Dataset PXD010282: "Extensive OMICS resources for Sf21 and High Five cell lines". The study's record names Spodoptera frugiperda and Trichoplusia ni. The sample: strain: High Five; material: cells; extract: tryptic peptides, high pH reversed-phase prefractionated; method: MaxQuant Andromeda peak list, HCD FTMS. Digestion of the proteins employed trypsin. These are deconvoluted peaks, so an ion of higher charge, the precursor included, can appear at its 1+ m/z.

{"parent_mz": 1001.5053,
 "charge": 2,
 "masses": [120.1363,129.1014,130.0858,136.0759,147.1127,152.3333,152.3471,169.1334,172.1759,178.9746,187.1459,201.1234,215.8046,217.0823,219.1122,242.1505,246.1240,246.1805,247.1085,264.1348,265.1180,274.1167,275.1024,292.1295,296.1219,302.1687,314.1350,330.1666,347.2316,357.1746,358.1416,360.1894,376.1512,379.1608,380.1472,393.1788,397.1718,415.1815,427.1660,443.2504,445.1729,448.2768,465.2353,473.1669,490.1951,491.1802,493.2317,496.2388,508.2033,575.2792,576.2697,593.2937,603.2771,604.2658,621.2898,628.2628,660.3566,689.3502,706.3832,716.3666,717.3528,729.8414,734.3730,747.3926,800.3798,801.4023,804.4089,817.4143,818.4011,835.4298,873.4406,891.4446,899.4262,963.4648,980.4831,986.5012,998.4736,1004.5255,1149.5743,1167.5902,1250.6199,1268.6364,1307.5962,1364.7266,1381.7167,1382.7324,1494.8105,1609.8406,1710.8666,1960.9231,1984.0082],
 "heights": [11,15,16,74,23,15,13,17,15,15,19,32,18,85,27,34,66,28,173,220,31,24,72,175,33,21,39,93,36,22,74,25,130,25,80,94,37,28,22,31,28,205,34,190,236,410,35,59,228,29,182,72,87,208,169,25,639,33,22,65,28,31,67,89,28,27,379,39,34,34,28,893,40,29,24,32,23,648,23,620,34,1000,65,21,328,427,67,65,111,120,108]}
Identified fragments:
m/z 147.1127: y1 +K
m/z 246.1805: y2 +V
m/z 347.2316: y3 +T
m/z 448.2768: y4 +T
m/z 660.3566: y6 +PD
m/z 747.3926: y7 +S
m/z 804.4089: y8 +G
m/z 891.4446: y9 +S
m/z 1004.5255: y10 +I
m/z 1167.5902: y11 +Y
m/z 1268.6364: y12 +T
m/z 1381.7167: y13 +L
m/z 1494.8105: y14 +I
m/z 1609.8406: y15 +D
m/z 1710.8666: y16 +T
m/z 292.1295: b2 +QY
m/z 393.1788: b3 +T
m/z 508.2033: b4 +D
m/z 621.2898: b5 +I
m/z 734.3730: b6 +L
m/z 835.4298: b7 +T
m/z 998.4736: b8 +Y
m/z 129.1014: y1-H2O
m/z 130.0858: y1-NH3
m/z 873.4406: y9-H2O
m/z 986.5012: y10-H2O
m/z 1149.5743: y11-H2O
m/z 1250.6199: y12-H2O
m/z 274.1167: b2-H2O
m/z 275.1024: b2-NH3
m/z 376.1512: b3-NH3
m/z 490.1951: b4-H2O
m/z 491.1802: b4-NH3
m/z 603.2771: b5-H2O
m/z 604.2658: b5-NH3
m/z 716.3666: b6-H2O
m/z 717.3528: b6-NH3
m/z 817.4143: b7-H2O
m/z 818.4011: b7-NH3
m/z 980.4831: b8-H2O
m/z 264.1348: a2
m/z 593.2937: a5
m/z 201.1234: internal IS
m/z 217.0823: internal TD
m/z 247.1085: internal YT-H2O
m/z 265.1180: internal YT
m/z 296.1219: internal PDT-H2O
m/z 302.1687: internal TTV
m/z 314.1350: internal PDT
m/z 330.1666: internal TDI
m/z 380.1472: internal YTD
m/z 415.1815: internal PDTT
m/z 443.2504: internal TDIL
m/z 465.2353: internal TYIS
m/z 493.2317: internal YTDI
m/z 136.0759: Imm-Y
Peptide matches:
1. QYTDILTYISGSPDTTVK	very strong
Chemical formula: C89H140N20O32 | Precursor error: +0.9 ppm | Matched intensity: 82% | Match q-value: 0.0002 | Protein match: Protein FAM114A2 (LOC113506397, A0A7E5WXM5) | Protein positions: 443-460